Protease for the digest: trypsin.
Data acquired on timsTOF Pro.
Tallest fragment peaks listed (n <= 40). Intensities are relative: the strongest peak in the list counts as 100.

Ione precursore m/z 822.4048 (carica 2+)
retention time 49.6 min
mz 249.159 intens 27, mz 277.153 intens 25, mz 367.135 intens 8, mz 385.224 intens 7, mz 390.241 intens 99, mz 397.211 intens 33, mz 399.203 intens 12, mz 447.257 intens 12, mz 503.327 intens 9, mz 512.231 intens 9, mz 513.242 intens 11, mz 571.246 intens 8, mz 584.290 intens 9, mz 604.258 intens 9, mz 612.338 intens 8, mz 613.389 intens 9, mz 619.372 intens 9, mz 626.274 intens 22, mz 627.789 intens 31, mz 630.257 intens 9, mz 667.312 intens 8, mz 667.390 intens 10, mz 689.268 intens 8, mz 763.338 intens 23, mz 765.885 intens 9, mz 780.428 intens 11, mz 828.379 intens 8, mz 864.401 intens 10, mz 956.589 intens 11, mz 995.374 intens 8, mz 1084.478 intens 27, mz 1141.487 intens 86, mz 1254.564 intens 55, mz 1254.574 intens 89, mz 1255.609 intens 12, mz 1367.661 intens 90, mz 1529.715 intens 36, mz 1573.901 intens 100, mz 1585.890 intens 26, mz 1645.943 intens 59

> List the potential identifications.
LYIIGGYTHNDYSK (0.99)

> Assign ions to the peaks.
- y3, 397.21
- y4, 512.23
- y5, 626.27
- y6, 763.34
- y7, 864.40
- y9, 1084.48
- y10, 1141.49
- y10++, 571.25
- y11, 1254.57
- y11++, 627.79
- y12, 1367.66
- b2, 277.15
- b3, 390.24
- b4, 503.33
- b7, 780.43
- a2, 249.16
- int. HND, 367.14
- int. YIIG, 447.26

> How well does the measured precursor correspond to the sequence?
The expected m/z is 822.4068, making the error -2.5 ppm.